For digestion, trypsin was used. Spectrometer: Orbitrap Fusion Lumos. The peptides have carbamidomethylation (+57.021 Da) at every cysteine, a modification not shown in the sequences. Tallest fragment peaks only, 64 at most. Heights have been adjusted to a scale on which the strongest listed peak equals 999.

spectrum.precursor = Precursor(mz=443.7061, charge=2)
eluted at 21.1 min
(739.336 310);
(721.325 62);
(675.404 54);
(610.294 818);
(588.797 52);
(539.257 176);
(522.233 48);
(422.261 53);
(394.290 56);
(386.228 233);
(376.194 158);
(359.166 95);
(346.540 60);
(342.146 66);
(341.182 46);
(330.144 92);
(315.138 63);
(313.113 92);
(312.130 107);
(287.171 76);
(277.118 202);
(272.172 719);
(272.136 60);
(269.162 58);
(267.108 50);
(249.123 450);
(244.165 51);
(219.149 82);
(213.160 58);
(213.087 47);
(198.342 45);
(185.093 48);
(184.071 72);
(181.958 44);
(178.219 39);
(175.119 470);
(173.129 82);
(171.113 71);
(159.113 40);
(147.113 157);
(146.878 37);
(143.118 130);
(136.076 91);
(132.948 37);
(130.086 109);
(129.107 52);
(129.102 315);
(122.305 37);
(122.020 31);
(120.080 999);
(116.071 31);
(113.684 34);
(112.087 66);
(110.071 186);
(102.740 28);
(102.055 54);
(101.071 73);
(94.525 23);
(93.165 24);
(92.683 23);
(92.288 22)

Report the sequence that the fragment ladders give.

The precursor at m/z 443.7061 with charge 2+ has a neutral mass of 885.398 Da.

Here is the y series, read from the C-terminus and starting from water plus a proton (19.018):
y1 175.119: +156.101 = R
y3 376.194: +201.075 = possibly N + S
y4 539.257: +163.063 = Y
y5 610.294: +71.037 = A
y6 739.336: +129.042 = E
MH+ minus the last y ion: 147.07 = F

Reading, N- to C-terminus: FEAY(201.075 Da)R (unresolved stretches are given as masses).

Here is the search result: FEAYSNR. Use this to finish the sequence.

201.075: SN, 201.075 by calculation
Its calculated mass is 885.398 Da, and the precursor gives 885.398.

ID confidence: 99%
Assignments:
120.080: Imm-F
610.294: y5
175.119: y1
249.123: a2
739.336: y6
277.118: b2
539.257: y4
376.194: y3
359.166: y3-NH3
330.144: b3-H2O
136.076: Imm-Y
112.087: Imm-R-NH3
721.325: y6-H2O
272.136: y2-NH3
102.055: Imm-E
522.233: y4-NH3